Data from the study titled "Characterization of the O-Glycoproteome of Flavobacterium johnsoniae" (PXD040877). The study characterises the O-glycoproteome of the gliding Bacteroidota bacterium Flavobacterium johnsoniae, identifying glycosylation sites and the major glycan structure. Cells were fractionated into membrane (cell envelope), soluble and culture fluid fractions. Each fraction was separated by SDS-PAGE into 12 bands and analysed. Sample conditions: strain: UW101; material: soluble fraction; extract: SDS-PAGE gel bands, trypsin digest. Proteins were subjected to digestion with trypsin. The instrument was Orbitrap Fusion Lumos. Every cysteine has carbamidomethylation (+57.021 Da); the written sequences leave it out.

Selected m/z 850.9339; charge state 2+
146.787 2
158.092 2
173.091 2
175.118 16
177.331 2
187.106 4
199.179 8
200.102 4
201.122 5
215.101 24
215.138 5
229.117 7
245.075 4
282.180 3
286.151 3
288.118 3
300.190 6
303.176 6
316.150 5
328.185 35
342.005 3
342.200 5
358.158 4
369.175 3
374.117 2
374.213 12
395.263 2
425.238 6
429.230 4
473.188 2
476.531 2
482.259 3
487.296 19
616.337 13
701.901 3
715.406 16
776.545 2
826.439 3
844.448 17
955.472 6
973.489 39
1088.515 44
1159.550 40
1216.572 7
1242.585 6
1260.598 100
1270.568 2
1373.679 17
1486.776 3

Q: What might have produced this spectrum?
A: VDLITADEEVELAQR
Estimated confidence: 0.99
Next best: none

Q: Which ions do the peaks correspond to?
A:
  175.12 y1
  303.18 y2
  374.21 y3
  487.30 y4
  616.34 y5
  715.41 y6
  844.45 y7
  973.49 y8
  1088.52 y9
  1159.55 y10
  1260.60 y11
  1373.68 y12
  1486.78 y13
  215.10 b2
  328.19 b3
  158.09 y1-NH3
  286.15 y2-NH3
  826.44 y7-H2O
  955.47 y8-H2O
  1242.59 y11-H2O
  187.11 a2
  300.19 a3
  173.09 int TA
  200.10 int AQ
  201.12 int DL-CO
  215.14 int IT
  229.12 int DL
  245.08 int DE
  288.12 int TAD
  342.20 int DLI
  358.16 int EEV
  374.12 int DEE
  473.19 int DEEV

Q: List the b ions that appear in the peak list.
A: b2 and b3.

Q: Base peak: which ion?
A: m/z 1260.598, ion y11, the last 11 residues (TADEEVELAQR), charge 1+.

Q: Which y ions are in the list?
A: y1, y2, y3, y4, y5, y6, y7, y8, y9, y10, y11, y12 and y13.

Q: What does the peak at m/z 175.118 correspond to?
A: m/z: 175.118 | Ion: y1 | Description: the last residue (R), charge 1+